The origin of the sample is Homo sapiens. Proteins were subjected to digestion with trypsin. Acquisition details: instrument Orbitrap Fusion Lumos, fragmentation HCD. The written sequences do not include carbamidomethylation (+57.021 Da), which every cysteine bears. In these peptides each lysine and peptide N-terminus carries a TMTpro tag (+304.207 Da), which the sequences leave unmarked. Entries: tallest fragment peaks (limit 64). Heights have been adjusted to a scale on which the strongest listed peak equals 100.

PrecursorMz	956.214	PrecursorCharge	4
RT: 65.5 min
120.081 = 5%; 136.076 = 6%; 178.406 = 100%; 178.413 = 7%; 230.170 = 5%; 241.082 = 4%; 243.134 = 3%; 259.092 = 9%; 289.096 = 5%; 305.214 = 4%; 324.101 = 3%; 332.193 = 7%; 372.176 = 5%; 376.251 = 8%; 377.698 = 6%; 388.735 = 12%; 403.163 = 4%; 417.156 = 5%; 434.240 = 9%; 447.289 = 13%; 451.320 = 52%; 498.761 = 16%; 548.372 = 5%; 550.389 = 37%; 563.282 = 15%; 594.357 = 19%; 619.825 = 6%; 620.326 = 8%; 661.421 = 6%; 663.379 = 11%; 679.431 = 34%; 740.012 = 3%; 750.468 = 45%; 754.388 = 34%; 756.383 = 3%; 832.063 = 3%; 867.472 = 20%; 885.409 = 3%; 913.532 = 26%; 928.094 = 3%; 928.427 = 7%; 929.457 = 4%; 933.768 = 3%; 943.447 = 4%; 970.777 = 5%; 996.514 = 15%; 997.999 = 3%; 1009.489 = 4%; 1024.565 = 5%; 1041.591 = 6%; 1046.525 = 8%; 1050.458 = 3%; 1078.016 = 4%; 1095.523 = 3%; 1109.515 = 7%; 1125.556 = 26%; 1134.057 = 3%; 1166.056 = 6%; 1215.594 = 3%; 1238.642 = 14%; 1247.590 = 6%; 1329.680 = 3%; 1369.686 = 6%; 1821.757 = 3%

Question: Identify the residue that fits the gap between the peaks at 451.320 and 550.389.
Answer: The peaks are 99.069 apart, matching valine (V) with residue mass 99.068.

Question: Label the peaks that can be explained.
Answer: 451.320 (y1+ +K), 550.389 (y2+ +V), 679.431 (y3+ +E), 750.468 (y4+ +A), 913.532 (y5+ +Y), 1041.591 (y6+ +Q), 1329.680 (y8+ +CQ), 376.251 (b1+ +A), 447.289 (b2+ +A), 594.357 (b3+ +F), 754.388 (b4+ +C), 867.472 (b5+ +L), 996.514 (b6+ +E), 1125.556 (b7+ +E), 1238.642 (b8+ +L), 1369.686 (b9+ +M), 661.421 (y3-H2O+), 1024.565 (y6-NH3+), 241.082 (EE-H2O internal), 243.134 (LE internal), 259.092 (EE internal), 289.096 (CQ internal), 324.101 (YC internal), 372.176 (LEE internal), 403.163 (CLE internal), 417.156 (CQQ internal), 120.081 (immonium F), 136.076 (immonium Y), 305.214 (cleaved tag)

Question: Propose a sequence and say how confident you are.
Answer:
1. AAFCLEELMM[+15.9949]TNPHNHLYCQQYAEVK (0.90)
2. AAFCLEELM[+15.9949]MTNPHNHLYCQQYAEVK (0.05)

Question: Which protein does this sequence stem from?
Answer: ER membrane protein complex subunit 2 (EMC2, Q15006), residues 174 to 199.

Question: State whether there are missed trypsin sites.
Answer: No.